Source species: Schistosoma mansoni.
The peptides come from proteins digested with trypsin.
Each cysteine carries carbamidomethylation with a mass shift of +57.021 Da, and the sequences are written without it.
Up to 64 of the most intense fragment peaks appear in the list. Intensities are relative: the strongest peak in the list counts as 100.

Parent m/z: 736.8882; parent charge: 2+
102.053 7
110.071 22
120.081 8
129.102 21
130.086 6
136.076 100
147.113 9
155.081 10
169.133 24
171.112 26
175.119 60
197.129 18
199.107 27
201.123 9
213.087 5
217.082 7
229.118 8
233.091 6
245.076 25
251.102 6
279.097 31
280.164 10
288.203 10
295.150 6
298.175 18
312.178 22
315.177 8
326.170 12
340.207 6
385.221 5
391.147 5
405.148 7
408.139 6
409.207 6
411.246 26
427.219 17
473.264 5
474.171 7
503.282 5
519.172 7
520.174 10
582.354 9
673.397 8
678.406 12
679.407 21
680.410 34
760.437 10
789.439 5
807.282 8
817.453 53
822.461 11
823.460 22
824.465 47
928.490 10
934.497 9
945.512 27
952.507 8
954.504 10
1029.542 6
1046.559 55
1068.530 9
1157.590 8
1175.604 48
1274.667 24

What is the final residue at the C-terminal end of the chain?
Arginine, R.

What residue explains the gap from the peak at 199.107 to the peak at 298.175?
For a gap of 99.068, the match is valine (V), with residue mass 99.068.

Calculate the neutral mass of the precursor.
Result 1471.762 Da; calc: (m/z − 1.00728) × 2.

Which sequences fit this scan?
TPVETQGSSALNLR - near certain

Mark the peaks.
y1 = 175.12, y2 = 288.20, y6 = 673.40, y7 = 760.44, y8 = 817.45, y9 = 945.51, y9(2+) = 473.26, y10 = 1046.56, y11 = 1175.60, y12 = 1274.67, b2 = 199.11, b3 = 298.18, b4 = 427.22, y3-NH3 = 385.22, y9-NH3 = 928.49, y10-NH3 = 1029.54, y11-H2O = 1157.59, b3-H2O = 280.16, b4-H2O = 409.21, a2 = 171.11, internal-PVE = 326.17

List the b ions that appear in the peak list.
b2, b3 and b4.